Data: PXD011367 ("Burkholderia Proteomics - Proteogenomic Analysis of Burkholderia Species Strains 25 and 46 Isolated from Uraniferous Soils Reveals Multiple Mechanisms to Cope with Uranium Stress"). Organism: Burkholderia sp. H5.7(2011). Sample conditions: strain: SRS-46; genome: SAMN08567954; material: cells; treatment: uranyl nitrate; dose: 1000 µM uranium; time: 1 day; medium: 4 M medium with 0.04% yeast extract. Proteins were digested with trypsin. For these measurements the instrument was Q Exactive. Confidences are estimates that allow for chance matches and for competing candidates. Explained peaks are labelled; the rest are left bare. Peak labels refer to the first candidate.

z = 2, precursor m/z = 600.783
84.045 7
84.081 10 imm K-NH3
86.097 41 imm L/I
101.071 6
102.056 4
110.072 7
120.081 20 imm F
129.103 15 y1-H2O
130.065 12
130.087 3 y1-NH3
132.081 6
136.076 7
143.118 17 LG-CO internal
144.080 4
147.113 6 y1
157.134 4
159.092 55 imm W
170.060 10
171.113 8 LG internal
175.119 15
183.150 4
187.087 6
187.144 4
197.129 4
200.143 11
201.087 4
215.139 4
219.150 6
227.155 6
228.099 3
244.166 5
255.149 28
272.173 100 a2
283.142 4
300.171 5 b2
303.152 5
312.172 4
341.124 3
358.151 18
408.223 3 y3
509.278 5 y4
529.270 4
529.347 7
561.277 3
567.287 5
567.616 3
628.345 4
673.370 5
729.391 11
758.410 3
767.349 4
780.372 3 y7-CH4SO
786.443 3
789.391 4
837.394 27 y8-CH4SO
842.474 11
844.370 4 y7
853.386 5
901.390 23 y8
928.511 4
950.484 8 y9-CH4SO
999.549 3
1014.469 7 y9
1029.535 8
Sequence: WLGGMM(ox)TNFK
How sure: 0.60
Next best: WLGGM(ox)MTNFK, probability 0.40
Likely co-fragmented peptide: NGWLTVAADPR (2+, m/z 600.31): y1 175.119, b3 358.151, y5 529.270, y6 628.345, y7 729.391, y8 842.474